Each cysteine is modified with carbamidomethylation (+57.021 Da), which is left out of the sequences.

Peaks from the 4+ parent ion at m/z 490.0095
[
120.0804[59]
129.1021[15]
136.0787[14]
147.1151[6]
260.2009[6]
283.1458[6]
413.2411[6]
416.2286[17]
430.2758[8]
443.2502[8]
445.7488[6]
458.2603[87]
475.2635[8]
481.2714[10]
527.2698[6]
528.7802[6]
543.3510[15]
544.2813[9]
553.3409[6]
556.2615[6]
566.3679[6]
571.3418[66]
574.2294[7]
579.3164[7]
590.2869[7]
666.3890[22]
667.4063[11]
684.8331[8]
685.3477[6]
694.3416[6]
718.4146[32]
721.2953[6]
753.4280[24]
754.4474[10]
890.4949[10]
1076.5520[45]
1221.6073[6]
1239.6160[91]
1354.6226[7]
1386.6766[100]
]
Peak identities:
147.12 y1 +K
260.20 y2 +L
666.39 y6
753.43 y7 +S
890.49 y8 +H
445.75 y8++
481.27 y9++ +A
1076.55 y10 +D
1239.62 y11 +Y
1386.68 y12 +F
458.26 b4
571.34 b5 +L
718.41 b6 +F
129.10 y1-H2O
1221.61 y11-H2O
684.83 y12-H2O++
553.34 b5-H2O
543.35 a5
443.25 TDIL internal
120.08 imm(F)
Best candidate: KTDILFYDAHSPATHLK (prob. 99%)
Monoisotopic mass: 1956.0105 Da; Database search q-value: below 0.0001; Measured neutral mass: 1956.009 Da; Stretches of unproven order: K1-I4, P12-H15

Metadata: Conditions of this sample: organism: Schwanniomyces etchellsii; strain: CECT 11406; material: yeast cells. Cleaved with trypsin. Spectrometer: TripleTOF 6600+.